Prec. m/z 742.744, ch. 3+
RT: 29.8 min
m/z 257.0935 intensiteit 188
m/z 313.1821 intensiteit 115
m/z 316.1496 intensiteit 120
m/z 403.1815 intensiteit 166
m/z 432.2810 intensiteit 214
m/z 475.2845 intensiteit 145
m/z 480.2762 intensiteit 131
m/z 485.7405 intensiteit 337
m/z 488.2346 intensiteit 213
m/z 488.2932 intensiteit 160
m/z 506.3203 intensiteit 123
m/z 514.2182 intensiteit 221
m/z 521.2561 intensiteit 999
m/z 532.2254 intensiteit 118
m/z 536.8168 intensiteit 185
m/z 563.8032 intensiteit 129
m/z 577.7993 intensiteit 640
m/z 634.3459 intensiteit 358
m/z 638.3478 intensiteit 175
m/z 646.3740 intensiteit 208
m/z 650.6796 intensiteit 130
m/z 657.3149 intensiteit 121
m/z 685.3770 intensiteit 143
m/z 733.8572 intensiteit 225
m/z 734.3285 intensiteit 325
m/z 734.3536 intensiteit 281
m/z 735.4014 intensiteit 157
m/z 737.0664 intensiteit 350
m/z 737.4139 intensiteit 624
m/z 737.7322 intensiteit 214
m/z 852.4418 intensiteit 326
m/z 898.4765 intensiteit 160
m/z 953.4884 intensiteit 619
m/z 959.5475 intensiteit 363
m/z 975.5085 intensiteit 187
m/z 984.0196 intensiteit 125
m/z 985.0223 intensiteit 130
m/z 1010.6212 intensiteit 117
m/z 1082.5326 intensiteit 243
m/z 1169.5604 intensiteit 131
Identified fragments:
ion	m/z
y4	432.2810
y6 +VD	646.3740
y9 +ANK	959.5475
y9++	480.2762
y10++ +I	536.8168
b4	488.2932
b5++ +H	313.1821
b8++ +ETD	485.7405
b9++ +A	521.2561
b10++ +L	577.7993
b11++ +I	634.3459
b18++	984.0196
b18-NH3++	975.5085
precursor-NH3+++	737.0664
int VDT	316.1496
Sequences that fit:
1. RAIFHETDALIANKVDTALK (prob. 90%)
Share of listed intensity explained: 45% | Cleavages seen: 9 of 19 | Observed mass: 2225.210 Da | Residues the ladder does not order: R1-F4, E6-D8, A12-K14, V15-D16, T17-A18, L19-K20

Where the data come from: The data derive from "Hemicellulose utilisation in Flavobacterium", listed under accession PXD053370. Sample from Flavobacterium sp. F52. Sample conditions: strain: DSM2064 (UW101); material: whole cells; medium: minimal A medium with glucose. The proteins were cleaved with trypsin. The data come from Orbitrap Fusion.